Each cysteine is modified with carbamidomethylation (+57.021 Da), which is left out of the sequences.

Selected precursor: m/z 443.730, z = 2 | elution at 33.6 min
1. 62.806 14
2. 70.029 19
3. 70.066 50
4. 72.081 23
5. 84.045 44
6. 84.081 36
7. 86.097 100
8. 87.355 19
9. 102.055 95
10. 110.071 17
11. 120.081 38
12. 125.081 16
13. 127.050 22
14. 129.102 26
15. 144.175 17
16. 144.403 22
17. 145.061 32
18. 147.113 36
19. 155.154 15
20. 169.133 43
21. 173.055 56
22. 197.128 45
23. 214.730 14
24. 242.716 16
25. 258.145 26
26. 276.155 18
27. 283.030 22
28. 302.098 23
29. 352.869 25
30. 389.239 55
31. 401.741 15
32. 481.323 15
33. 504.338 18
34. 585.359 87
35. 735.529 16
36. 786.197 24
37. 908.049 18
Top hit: DGEPVLEK, high, 99%
Mods: none
Share of listed intensity explained: 67%
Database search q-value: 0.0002
Species: Sparus aurata
Observed mass: 885.445 Da
Order taken from the database: D1-G2, P4-V5
Identified fragments: P immonium (70.066), V immonium (72.081), E-H2O immonium (84.045), K-NH3 immonium (84.081), L/I immonium (86.097), E immonium (102.055), y1-H2O (129.102), a2 (145.061), y1 (147.113), internal PV-CO (169.133), b2 (173.055), internal PV (197.128), y2-H2O (258.145), y2 (276.155), b3 (302.098), y3 (389.239), y5 (585.359)

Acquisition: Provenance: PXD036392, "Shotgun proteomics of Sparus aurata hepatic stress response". Organism of origin: Sparus aurata. Conditions of this sample: material: liver; trial: net handling; time: 45 days. Peptides were produced with trypsin as the protease. The measurements were made on Q Exactive.